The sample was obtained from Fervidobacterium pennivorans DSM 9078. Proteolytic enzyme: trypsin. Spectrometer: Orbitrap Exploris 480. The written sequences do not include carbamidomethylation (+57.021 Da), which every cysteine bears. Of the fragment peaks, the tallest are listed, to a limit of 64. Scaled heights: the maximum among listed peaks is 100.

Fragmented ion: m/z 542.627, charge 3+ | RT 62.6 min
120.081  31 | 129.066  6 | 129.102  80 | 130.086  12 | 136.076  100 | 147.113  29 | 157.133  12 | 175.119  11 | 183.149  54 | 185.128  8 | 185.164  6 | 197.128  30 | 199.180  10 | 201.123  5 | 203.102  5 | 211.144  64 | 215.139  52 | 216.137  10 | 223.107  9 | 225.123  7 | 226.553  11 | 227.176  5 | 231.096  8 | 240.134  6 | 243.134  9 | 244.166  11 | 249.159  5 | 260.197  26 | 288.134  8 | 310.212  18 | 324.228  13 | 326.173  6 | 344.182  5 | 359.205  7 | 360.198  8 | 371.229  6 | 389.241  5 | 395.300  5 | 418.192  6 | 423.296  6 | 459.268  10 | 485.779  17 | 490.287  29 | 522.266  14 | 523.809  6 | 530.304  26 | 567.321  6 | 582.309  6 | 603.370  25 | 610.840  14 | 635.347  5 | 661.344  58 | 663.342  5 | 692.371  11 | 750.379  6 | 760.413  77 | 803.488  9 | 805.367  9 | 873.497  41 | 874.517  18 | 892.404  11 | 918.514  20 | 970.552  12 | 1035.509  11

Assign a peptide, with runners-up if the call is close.
ELYSSKDSLLTELK
Confidence in the match: confident
Next best: none

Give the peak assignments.
y1-18 129.102
y1-17 130.086
imm. Y 136.076
y1 147.113
a2 215.139
b2-18 225.123
b2 243.134
y2 260.197
int. LTE-18 326.173
int. LTE 344.182
y3-18 371.229
y3 389.241
int. SSKD 418.192
y4 490.287
y9(2+) 523.809
y10(2+) 567.321
y5 603.370
y11(2+) 610.840
y12(2+) 692.371
y7 803.488
b7-18 805.367
b8-18 892.404
y8 918.514
Probable co-eluting peptide: LPIVMAVANR [z=2] - y1 175.119, b2 211.144, b3 324.228, y3 360.198, b4 423.296, y4 459.268, y5 530.304, y6 661.344, y7 760.413, y8 873.497, y9 970.552